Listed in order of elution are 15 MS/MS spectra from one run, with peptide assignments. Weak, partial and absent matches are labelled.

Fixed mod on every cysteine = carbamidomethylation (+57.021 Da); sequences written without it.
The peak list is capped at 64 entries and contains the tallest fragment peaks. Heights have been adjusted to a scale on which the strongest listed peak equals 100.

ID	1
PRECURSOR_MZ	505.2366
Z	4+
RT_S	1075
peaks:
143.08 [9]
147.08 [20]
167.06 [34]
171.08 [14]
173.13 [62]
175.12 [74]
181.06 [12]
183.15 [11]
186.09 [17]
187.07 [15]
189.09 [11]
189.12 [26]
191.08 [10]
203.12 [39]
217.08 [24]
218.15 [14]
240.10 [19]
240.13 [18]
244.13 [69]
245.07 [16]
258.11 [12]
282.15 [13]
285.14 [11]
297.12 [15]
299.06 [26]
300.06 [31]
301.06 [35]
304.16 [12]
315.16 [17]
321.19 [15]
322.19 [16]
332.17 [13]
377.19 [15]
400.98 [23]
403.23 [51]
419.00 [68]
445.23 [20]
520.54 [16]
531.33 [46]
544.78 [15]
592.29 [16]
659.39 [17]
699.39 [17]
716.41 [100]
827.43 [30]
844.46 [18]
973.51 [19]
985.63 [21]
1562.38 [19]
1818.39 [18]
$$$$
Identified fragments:
* 175.12 = y1
* 191.08 = a2
* 304.16 = y2
* 321.19 = y5-H2O++
* 322.19 = int(ALH)
* 403.23 = y3
* 531.33 = y4
* 544.78 = y9++
* 659.39 = y5
* 699.39 = y6-NH3
* 716.41 = y6
* 827.43 = y7-NH3
* 844.46 = y7
* 973.51 = y8
Sequence: M[Oxidation]ALHGESSTDEQGQKVER (98%)
PTMs: oxidation on M1 | Specificity: one end was not made by the enzyme

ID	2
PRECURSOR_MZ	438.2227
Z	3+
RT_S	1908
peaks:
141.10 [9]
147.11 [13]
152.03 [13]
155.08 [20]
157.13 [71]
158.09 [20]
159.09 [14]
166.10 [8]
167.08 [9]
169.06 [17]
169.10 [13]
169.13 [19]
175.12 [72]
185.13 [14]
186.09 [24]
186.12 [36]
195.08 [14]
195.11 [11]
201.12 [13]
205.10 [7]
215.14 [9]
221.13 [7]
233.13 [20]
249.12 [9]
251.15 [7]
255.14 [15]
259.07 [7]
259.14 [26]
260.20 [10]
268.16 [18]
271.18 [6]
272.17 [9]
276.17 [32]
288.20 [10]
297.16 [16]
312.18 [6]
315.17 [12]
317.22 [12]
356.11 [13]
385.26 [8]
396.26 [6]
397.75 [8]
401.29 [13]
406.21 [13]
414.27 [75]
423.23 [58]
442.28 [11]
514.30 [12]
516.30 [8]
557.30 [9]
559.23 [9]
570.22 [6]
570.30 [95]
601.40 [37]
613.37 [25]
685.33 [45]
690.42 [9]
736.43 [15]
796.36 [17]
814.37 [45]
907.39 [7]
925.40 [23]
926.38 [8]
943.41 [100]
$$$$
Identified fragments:
* 157.13 = a2
* 158.09 = y1-NH3
* 175.12 = y1
* 185.13 = b2
* 186.12 = int(GK)
* 221.13 = int(FT-CO)
* 249.12 = int(FT)
* 259.14 = y2-NH3
* 276.17 = y2
* 297.16 = int(GKE-H2O)
* 315.17 = int(GKE)
* 406.21 = y3-NH3
* 423.23 = y3
* 570.30 = y4
* 685.33 = y5
* 796.36 = y6-H2O
* 814.37 = y6
* 925.40 = y7-H2O
* 926.38 = y7-NH3
* 943.41 = y7
Sequence: ALGKEEDFFTR (99%)
PTMs: none | Specificity: one end was not made by the enzyme

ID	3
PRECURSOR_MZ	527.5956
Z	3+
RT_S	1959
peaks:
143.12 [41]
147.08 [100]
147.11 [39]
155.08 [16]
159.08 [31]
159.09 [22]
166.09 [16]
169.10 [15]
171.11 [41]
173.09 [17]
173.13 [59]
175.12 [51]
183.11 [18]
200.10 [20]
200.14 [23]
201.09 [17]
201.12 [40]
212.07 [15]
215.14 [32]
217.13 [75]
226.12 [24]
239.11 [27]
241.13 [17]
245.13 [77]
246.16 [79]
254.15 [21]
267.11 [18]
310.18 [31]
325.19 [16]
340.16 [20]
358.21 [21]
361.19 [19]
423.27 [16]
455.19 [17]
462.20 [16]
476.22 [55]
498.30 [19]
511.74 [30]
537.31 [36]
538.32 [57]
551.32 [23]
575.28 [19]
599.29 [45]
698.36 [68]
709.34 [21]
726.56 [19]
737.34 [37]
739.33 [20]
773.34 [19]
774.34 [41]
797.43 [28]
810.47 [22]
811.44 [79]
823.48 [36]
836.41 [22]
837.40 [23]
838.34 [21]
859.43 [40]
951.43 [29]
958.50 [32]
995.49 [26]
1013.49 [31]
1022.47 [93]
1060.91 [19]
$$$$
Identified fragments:
* 143.12 = a2
* 147.08 = y1
* 171.11 = b2
* 476.22 = b8++
* 511.74 = b9++
* 737.34 = b6
* 836.41 = b7
* 951.43 = b8
* 1022.47 = b9
Sequence: IGHEHYVDAIAEVQ (70%)

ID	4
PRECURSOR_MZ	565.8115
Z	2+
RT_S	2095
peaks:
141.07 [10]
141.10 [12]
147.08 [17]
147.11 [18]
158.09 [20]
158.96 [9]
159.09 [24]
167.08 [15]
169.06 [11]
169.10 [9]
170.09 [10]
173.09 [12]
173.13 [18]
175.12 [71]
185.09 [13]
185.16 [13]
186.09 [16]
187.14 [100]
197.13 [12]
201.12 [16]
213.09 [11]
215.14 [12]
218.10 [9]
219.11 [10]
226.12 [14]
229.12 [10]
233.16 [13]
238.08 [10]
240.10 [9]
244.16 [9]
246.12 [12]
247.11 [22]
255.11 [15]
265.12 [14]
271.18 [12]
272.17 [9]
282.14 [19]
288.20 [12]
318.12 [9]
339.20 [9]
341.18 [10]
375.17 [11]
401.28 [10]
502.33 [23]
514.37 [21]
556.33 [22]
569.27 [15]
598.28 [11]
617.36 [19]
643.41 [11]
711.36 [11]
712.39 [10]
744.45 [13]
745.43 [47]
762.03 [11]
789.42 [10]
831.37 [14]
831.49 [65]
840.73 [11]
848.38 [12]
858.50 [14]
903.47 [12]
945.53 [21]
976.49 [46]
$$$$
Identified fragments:
* 158.09 = a2
* 169.06 = b2-NH3
* 175.12 = y1
* 186.09 = b2
* 255.11 = b3-H2O
* 271.18 = y2-NH3
* 288.20 = y2
* 401.28 = y3
* 502.33 = y4
* 617.36 = y5
* 745.43 = y6
* 858.50 = y7
* 945.53 = y8
Sequence: ANSLQDTLIR (99%)
PTMs: none | Specificity: one end was not made by the enzyme

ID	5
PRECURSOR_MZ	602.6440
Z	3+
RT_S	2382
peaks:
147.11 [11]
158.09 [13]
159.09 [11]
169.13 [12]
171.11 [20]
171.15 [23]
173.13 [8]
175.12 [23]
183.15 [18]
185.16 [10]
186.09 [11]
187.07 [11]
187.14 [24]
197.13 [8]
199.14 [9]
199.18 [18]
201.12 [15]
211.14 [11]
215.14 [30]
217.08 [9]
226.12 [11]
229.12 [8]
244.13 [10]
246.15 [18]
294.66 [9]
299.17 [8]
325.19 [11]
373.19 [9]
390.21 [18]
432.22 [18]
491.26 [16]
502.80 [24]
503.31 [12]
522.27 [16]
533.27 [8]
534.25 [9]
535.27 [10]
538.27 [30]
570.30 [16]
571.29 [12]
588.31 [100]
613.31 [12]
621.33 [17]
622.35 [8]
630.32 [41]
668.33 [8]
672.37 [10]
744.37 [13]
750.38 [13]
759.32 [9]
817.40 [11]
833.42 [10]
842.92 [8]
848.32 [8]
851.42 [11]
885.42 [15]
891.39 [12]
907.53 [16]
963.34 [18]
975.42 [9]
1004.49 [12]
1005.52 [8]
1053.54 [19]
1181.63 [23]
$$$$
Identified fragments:
* 158.09 = y1-NH3
* 175.12 = y1
* 244.13 = a3
* 246.15 = y2
* 325.19 = int(PLN)
* 432.22 = y4
* 522.27 = b5
* 533.27 = y5
* 588.31 = b11++
* 613.31 = y6-NH3
* 621.33 = b6
* 630.32 = y6
* 744.37 = y7
* 750.38 = b7
* 833.42 = b8-H2O
* 851.42 = b8
Sequence: GDVIHVETPLNPTGEAR isolated at M+1 (99%)
PTMs: none

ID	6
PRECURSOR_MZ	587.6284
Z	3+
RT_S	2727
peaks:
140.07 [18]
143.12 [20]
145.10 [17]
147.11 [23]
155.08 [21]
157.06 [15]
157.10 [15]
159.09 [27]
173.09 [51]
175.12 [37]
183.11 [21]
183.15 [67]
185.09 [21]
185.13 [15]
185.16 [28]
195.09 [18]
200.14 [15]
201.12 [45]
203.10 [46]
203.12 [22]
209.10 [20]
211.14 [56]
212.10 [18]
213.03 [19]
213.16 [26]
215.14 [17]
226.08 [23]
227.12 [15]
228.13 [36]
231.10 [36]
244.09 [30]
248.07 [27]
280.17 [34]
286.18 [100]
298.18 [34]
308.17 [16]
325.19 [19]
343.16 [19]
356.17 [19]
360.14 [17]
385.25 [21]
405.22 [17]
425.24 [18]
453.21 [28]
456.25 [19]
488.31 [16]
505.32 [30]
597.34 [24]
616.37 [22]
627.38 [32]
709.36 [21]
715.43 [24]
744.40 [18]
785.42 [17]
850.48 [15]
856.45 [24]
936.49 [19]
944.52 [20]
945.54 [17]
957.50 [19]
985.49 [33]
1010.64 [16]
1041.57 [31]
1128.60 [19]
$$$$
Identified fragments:
* 147.11 = y1
* 248.07 = b2
* 597.34 = y5
* 744.40 = y6
* 944.52 = y8
* 1041.57 = y9
* 1128.60 = y10
Sequence: SCSSPLSPTVFHALEK isolated at M+1 (75%)

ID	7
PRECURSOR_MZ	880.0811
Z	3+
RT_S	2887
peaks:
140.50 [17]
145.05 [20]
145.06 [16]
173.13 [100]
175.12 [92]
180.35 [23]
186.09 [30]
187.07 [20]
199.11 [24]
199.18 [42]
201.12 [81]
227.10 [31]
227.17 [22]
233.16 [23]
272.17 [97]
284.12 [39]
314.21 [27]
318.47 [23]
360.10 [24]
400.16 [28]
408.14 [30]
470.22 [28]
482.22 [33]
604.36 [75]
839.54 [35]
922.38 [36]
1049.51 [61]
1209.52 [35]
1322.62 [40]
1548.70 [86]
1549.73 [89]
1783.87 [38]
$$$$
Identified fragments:
* 145.06 = int(SG)
* 173.13 = a2
* 175.12 = y1
* 187.07 = int(GE)
* 199.11 = int(EP-CO)
* 201.12 = b2
* 227.10 = int(EP)
* 284.12 = int(PGE)
* 314.21 = b3
* 604.36 = y5
* 1049.51 = y10
* 1209.52 = y11
* 1322.62 = y12
* 1548.70 = y14
Sequence: TVIFSGGGSPGEPEICTGGDDGMIKR isolated at M+1 (90%)
PTMs: only the fixed ones

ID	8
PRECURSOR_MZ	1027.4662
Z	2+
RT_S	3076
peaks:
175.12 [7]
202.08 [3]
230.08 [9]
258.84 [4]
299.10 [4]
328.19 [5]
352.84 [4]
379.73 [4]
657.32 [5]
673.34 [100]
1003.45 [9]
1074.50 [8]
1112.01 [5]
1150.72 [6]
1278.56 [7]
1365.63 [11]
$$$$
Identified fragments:
* 175.12 = y1
* 202.08 = a2
* 230.08 = b2
* 299.10 = b3-H2O
* 673.34 = y5
* 1003.45 = y9
* 1074.50 = y10
* 1278.56 = y12
* 1365.63 = y13
Sequence: NDSTTGLSGFAGSADPSWQR (90%)
PTMs: none | Specificity: one end was not made by the enzyme

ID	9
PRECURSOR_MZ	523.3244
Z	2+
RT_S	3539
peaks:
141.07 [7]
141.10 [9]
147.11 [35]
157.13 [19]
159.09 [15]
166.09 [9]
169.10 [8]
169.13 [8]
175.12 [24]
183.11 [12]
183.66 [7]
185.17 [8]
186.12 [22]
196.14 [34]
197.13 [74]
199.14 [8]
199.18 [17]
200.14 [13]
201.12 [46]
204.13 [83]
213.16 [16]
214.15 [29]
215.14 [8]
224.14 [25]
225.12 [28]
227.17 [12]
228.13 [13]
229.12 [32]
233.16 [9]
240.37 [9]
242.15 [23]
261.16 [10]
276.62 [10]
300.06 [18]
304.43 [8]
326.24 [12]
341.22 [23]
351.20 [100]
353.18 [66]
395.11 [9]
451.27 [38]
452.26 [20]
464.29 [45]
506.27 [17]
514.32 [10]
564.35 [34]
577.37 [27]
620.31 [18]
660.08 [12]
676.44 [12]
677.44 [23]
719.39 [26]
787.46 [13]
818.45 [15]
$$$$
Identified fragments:
* 147.11 = y1
* 185.17 = int(VL-CO)
* 186.12 = y2-H2O
* 199.18 = int(LL-CO)
* 200.14 = int(QV-CO)
* 204.13 = y2
* 213.16 = int(VL)
* 214.15 = a2
* 224.14 = b2-H2O
* 225.12 = b2-NH3
* 227.17 = int(LL)
* 228.13 = int(QV)
* 233.16 = int(LF-CO)
* 242.15 = b2
* 261.16 = int(LF)
* 326.24 = int(VLL)
* 341.22 = int(LQV)
* 351.20 = y3
* 353.18 = b3-NH3
* 451.27 = b4-H2O
* 452.26 = b4-NH3
* 464.29 = y4
* 514.32 = p-H2O++
* 564.35 = b5-H2O
* 577.37 = y5
* 676.44 = y6
* 677.44 = b6-H2O
* 787.46 = y7-NH3
Sequence: QLQVLLFGK (99%)
PTMs: none | Specificity: one end was not made by the enzyme

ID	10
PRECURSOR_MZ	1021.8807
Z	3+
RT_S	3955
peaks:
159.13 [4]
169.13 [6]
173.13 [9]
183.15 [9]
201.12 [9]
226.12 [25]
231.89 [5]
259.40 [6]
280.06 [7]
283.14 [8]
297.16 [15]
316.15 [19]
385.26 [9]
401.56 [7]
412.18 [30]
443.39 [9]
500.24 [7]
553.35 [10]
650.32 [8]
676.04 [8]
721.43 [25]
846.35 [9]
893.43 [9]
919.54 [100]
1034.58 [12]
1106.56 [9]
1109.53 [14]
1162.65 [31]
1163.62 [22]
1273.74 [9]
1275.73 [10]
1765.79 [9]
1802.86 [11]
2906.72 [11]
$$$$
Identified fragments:
* 297.16 = b4-H2O
* 385.26 = y3
* 412.18 = int(PQAD)
* 553.35 = y5
* 721.43 = y7
* 893.43 = b10-H2O
* 919.54 = y9
* 1034.58 = y10
* 1275.73 = y13
Sequence: ASVGQTAAPQPLAAPQADLIGADPTPAPAPLR isolated at M+1 (60%)

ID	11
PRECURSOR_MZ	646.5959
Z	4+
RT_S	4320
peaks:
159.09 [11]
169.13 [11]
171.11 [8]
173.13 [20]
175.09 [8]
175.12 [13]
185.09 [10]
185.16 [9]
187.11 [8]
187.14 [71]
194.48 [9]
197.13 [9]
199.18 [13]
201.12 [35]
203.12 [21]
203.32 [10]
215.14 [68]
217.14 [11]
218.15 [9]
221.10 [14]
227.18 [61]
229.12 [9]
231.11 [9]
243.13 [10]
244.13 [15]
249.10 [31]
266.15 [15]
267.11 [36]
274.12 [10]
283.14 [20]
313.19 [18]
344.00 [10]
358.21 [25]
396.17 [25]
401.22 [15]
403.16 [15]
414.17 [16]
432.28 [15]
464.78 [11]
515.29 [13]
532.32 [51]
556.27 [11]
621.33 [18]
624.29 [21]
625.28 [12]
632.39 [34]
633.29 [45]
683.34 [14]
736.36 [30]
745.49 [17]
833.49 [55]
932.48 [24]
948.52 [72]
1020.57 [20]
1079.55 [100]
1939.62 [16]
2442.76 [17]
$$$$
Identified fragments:
* 201.12 = y2-NH3
* 218.15 = y2
* 244.13 = int(VGS)
* 249.10 = b2-H2O
* 267.11 = b2
* 396.17 = b3-H2O
* 414.17 = b3
* 432.28 = y4
* 624.29 = b12-H2O++
* 632.39 = y6
* 633.29 = b12++
* 745.49 = y7
* 1020.57 = y10
Sequence: EHFVSVSHVADGVVVGSMIVTTLAK isolated at M+1 (90%)
PTMs: none

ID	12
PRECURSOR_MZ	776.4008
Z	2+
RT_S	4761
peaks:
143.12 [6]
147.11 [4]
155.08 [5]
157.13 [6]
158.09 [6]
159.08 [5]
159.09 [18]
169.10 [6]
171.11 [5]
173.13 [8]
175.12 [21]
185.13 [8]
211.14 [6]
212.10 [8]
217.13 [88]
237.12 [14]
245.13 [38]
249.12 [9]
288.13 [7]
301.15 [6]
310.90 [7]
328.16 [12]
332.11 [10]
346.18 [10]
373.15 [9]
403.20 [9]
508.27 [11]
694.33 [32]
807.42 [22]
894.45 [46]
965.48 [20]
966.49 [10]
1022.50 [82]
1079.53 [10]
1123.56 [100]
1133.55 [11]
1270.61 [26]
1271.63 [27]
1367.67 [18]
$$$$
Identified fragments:
* 143.12 = int(IG-CO)
* 157.13 = a2
* 158.09 = y1-NH3
* 159.08 = int(TG)
* 159.09 = Imm-W
* 169.10 = int(AP)
* 171.11 = int(IG)
* 175.12 = y1
* 185.13 = b2
* 217.13 = int(PF-CO)
* 245.13 = int(PF)
* 249.12 = int(FT)
* 328.16 = int(PFT-H2O)
* 346.18 = int(PFT)
* 373.15 = int(GEW)
* 403.20 = int(PFTG)
* 508.27 = y3
* 694.33 = y5
* 807.42 = y6
* 894.45 = y7
* 965.48 = y8
* 1022.50 = y9
* 1123.56 = y10
* 1270.61 = y11
* 1271.63 = y11 isotope
* 1367.67 = y12
Sequence: IAPFTGASIGEWFR (99%)
PTMs: none | Specificity: one end was not made by the enzyme

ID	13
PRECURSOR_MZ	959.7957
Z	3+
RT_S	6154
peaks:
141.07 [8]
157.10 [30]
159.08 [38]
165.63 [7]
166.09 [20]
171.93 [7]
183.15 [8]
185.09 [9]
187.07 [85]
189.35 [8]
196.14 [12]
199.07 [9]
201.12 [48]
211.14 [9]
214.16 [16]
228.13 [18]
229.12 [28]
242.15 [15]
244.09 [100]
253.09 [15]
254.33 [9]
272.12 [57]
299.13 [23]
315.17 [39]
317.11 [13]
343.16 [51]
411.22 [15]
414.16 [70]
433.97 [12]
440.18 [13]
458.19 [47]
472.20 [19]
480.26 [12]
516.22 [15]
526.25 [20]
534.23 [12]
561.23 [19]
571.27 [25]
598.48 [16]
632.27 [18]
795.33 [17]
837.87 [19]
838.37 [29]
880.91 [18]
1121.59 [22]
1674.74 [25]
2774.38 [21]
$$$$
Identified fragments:
* 159.08 = a2
* 166.09 = y1
* 187.07 = b2
* 228.13 = int(AGV)
* 244.09 = b3
* 272.12 = int(GVD)
* 299.13 = int(PSN)
* 315.17 = a4
* 343.16 = b4
* 414.16 = int(PSND)
* 440.18 = b5-H2O
* 458.19 = b5
* 561.23 = int(PSNDF)
* 571.27 = b6
Sequence: DAGVDIIPSNDFAYYDHVLDHIQLF (90%)
PTMs: none | Specificity: one end was not made by the enzyme

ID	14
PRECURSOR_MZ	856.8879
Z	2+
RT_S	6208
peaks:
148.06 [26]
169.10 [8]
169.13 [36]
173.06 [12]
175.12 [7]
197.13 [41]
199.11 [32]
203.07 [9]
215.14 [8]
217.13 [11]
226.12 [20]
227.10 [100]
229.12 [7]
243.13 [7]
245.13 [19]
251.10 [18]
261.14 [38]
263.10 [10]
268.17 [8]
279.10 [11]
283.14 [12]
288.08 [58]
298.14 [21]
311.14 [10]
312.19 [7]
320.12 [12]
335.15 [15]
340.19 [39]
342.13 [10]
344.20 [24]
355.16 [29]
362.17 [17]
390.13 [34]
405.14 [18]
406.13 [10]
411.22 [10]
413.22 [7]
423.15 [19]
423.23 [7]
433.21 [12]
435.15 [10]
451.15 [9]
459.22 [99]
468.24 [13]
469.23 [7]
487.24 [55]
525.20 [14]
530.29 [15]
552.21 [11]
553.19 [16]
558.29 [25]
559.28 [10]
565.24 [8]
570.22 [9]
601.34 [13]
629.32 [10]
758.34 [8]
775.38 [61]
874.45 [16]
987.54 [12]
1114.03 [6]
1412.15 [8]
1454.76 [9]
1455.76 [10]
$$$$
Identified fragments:
* 148.06 = y1
* 173.06 = b2
* 243.13 = y2-H2O
* 261.14 = y2
* 288.08 = b3
* 423.15 = a4
* 451.15 = b4
* 487.24 = y4
Sequence: GDDYFPVFDVAPEIE (90%)
PTMs: none | Specificity: one end was not made by the enzyme

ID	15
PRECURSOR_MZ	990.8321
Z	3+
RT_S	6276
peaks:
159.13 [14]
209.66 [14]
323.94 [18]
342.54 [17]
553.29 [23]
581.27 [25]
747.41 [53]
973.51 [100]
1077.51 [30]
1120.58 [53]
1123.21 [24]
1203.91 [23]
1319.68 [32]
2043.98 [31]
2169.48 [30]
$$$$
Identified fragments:
* 747.41 = y6
* 973.51 = y8
* 1077.51 = b9
* 1120.58 = y9
* 1319.68 = y11
Sequence: QVYETVDLEFVQSLAQFPEPFQVTR (60%)

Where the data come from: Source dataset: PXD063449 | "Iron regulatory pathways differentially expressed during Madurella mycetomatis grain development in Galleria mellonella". The sample was obtained from Madurella mycetomatis. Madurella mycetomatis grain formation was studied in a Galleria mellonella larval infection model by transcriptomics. Mycelia grown 7 days in iron-deplete medium, ground in liquid nitrogen, SDS lysis, FASP tryptic digest; 250 ng peptides on Dionex RSLCnano with Q Exactive, 2 h 13 min gradient, Top15 DDA; Proteome Discoverer search. Conditions of this sample: strain: MM55; material: mycelia; treatment: iron limitation; time: 7 days; medium: iron-deplete yeast nitrogen base with glucose and glutamine, pH 6.5; extract: SDS lysate, FASP tryptic digest. Digestion protease: trypsin. Measured on Q Exactive (HCD).